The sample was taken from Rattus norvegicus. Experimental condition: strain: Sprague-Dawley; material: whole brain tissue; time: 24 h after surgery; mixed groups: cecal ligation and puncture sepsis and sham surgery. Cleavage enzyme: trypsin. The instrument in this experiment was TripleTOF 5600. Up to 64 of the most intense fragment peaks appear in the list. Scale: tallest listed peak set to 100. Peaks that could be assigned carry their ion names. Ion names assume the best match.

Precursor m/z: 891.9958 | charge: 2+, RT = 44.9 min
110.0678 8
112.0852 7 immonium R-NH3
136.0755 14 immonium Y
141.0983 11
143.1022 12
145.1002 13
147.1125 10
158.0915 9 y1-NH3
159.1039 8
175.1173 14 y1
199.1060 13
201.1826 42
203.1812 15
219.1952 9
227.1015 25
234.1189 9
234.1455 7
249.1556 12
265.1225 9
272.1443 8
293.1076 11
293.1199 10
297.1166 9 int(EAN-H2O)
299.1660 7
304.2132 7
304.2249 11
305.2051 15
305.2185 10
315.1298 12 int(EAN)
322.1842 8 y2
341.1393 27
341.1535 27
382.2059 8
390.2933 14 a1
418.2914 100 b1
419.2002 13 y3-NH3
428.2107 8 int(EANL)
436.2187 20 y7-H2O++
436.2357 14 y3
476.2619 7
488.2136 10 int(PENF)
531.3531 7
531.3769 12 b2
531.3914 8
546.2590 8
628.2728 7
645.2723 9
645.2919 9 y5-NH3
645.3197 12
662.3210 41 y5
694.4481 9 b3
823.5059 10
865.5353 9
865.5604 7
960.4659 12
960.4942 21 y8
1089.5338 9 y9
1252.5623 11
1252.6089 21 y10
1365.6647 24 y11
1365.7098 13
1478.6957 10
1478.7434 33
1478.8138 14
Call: [+304.2054]-LLYEANLPENFR
Confidence: almost certain
Modifications: an iTRAQ 8-plex tag on the N-terminus; Error: +8.5 ppm; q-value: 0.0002; Source protein: Small ArfGAP 1 (Smap1, A0ABK0L9X6); Measured neutral mass: 1781.977 Da; Residues whose order the peaks leave open: A5-L7, P8-E9